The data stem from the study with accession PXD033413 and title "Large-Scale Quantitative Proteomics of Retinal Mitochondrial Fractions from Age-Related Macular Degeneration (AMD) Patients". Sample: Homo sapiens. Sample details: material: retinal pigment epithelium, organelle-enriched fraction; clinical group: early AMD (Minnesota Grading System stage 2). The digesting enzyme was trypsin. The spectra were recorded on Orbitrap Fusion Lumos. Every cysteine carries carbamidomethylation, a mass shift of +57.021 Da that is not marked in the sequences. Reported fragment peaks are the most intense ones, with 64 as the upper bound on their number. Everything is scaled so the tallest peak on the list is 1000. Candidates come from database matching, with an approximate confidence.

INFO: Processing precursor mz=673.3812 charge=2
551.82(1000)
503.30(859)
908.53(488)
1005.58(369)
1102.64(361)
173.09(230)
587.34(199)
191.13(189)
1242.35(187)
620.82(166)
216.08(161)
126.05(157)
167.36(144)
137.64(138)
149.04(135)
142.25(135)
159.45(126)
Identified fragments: 908.53 [y8]; 1005.58 [y9 +P]; 503.30 [y9(2+)]; 1102.64 [y10 +P]; 551.82 [y10(2+)]; 587.34 [y11(2+) +A]; 173.09 [b2 +TA]
Leading candidate: TAAPPPKKPEGPR
Posterior probability: 0.90
PTMs: none
Calculated mass: 1344.7514 Da
Mass error: -2.6 ppm
From protein: Mitochondrial potassium channel ATP-binding subunit (ABCB8, Q9NUT2)
Residues: 717-729